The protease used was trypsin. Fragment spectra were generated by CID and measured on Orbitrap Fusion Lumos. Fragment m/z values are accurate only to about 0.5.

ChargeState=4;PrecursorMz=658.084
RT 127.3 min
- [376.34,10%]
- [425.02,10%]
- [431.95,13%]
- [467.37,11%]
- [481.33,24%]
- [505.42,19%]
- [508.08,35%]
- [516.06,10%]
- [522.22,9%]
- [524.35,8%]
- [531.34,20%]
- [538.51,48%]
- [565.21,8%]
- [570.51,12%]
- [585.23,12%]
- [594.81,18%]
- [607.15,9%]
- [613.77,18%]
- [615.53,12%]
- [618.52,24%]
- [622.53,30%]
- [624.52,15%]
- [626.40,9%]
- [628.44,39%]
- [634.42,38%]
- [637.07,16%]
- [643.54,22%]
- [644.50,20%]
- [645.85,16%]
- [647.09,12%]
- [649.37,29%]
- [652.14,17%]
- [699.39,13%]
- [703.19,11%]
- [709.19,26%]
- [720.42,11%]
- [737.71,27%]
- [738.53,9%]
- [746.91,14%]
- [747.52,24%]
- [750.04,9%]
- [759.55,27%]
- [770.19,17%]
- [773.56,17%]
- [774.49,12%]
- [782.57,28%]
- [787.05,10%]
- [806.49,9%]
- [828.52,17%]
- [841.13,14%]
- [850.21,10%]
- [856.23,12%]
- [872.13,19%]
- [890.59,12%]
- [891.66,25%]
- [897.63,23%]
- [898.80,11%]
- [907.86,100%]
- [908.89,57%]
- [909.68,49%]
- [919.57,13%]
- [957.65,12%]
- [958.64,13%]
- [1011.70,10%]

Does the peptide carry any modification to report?
Yes, it bears a TMT 6/10/11-plex tag on the N-terminus, carbamidomethylation on C6 and a TMT 6/10/11-plex tag on K19.

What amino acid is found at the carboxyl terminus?
K, that is, lysine.

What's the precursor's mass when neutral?
2628.307 Da, i.e. (m/z − 1.00728) × 4.

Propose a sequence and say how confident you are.
(tmt)-MAVIDC(cam)FASDHAPHTLEEK(tmt) 99%

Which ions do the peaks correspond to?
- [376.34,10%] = y1
- [425.02,10%] = ?
- [431.95,13%] = ?
- [467.37,11%] = ?
- [481.33,24%] = ?
- [505.42,19%] = y2
- [508.08,35%] = ?
- [516.06,10%] = ?
- [522.22,9%] = ?
- [524.35,8%] = ?
- [531.34,20%] = b3
- [538.51,48%] = ?
- [565.21,8%] = ?
- [570.51,12%] = ?
- [585.23,12%] = ?
- [594.81,18%] = ?
- [607.15,9%] = ?
- [613.77,18%] = ?
- [615.53,12%] = ?
- [618.52,24%] = ?
- [622.53,30%] = ?
- [624.52,15%] = ?
- [626.40,9%] = ?
- [628.44,39%] = b15(3+)
- [634.42,38%] = y3
- [637.07,16%] = ?
- [643.54,22%] = ?
- [644.50,20%] = ?
- [645.85,16%] = y9(2+)
- [647.09,12%] = ?
- [649.37,29%] = ?
- [652.14,17%] = ?
- [699.39,13%] = ?
- [703.19,11%] = ?
- [709.19,26%] = ?
- [720.42,11%] = ?
- [737.71,27%] = ?
- [738.53,9%] = ?
- [746.91,14%] = y11(2+)
- [747.52,24%] = y4
- [750.04,9%] = ?
- [759.55,27%] = b5
- [770.19,17%] = ?
- [773.56,17%] = ?
- [774.49,12%] = ?
- [782.57,28%] = y12(2+)
- [787.05,10%] = ?
- [806.49,9%] = ?
- [828.52,17%] = ?
- [841.13,14%] = ?
- [850.21,10%] = ?
- [856.23,12%] = y13(2+)
- [872.13,19%] = ?
- [890.59,12%] = ?
- [891.66,25%] = b14(2+)
- [897.63,23%] = ?
- [898.80,11%] = ?
- [907.86,100%] = ?
- [908.89,57%] = ?
- [909.68,49%] = ?
- [919.57,13%] = b6
- [957.65,12%] = ?
- [958.64,13%] = ?
- [1011.70,10%] = ?

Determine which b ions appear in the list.
b3, b5, b6, b14 and b15.

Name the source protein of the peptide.
Multifunctional protein CAD (CAD, P27708), residues 1677 to 1695.

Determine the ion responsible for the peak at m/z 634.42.
You are looking at y3 at m/z 634.42, which corresponds to the last 3 residues (EEK), charge 1+.

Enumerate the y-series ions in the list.
y1, y2, y3, y4, y9, y11, y12 and y13.